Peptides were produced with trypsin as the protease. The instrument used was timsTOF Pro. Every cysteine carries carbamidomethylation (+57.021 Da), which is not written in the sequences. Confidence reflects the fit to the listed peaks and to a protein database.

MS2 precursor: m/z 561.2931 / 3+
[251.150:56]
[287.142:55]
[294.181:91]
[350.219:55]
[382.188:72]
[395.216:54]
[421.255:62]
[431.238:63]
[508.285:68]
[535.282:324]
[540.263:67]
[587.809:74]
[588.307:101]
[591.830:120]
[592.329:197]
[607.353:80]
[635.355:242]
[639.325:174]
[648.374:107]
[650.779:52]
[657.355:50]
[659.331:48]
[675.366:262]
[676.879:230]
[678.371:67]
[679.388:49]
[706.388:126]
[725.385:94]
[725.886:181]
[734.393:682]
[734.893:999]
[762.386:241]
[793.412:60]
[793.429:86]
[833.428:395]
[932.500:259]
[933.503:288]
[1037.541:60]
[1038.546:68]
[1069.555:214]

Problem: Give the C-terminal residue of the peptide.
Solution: K (lysine).

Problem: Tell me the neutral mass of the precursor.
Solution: Result 1680.857 Da; calc: (m/z − 1.00728) × 3.

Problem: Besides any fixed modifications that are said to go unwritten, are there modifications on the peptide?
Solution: No modification to report.

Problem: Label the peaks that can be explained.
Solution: 294.181 (y2 +FK), 431.238 (y3 +H), 675.366 (y5 +PF), 762.386 (y6 +S), 833.428 (y7 +A), 932.500 (y8 +V), 1069.555 (y9 +H), 535.282 (y9(2+)), 591.830 (y10(2+) +I), 648.374 (y11(2+) +I), 676.879 (y12(2+) +G), 734.393 (y13(2+) +D), 725.385 (y13-H2O(2+)), 725.886 (y13-NH3(2+)), 251.150 (IH internal), 350.219 (IHV internal), 382.188 (PFH internal), 421.255 (GIIH internal), 734.893 (y13(2+) iso1), 933.503 (y8 iso1)

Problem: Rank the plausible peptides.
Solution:
- DVDGIIHVASPFHFK, confident, 99%

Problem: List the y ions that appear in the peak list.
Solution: y2, y3, y5, y6, y7, y8, y9, y10, y11, y12 and y13.